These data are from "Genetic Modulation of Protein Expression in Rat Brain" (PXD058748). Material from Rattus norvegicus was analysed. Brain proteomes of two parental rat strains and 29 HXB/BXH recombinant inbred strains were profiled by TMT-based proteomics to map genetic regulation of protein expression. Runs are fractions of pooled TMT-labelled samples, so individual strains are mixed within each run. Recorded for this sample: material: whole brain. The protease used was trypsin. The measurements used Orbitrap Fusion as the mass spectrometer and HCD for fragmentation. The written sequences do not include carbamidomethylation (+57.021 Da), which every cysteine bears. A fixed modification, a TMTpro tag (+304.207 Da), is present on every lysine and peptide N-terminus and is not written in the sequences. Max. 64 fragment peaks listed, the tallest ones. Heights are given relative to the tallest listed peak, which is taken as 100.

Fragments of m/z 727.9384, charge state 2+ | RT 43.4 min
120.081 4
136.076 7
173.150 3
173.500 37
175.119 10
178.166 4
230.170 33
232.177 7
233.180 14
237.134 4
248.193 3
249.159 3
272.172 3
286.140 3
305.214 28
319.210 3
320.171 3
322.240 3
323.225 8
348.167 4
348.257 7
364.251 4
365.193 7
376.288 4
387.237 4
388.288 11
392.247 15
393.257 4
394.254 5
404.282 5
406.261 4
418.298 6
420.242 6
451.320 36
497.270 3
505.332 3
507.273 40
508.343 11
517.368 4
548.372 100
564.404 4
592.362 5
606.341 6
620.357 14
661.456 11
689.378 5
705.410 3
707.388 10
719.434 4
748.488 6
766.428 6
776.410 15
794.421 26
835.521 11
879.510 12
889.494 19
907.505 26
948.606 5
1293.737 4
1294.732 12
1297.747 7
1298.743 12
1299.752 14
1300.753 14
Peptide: SDISSLPK
Reliability: near certain, 99%
Elemental formula: C52[13C]14H113N11[15N]4O20
Cleavages seen: 7 of 7
Fragment ions: whole tag at 305.21, a1 at 364.25, b1 at 392.25, y1 at 451.32, b2 at 507.27, y2 at 548.37, a3 at 592.36, b3 at 620.36, y3 at 661.46, b4-H2O at 689.38, b4 at 707.39, y4 at 748.49, a5 at 766.43, b5-H2O at 776.41, b5 at 794.42, y5 at 835.52, a6 at 879.51, b6-H2O at 889.49, b6 at 907.51, y6 at 948.61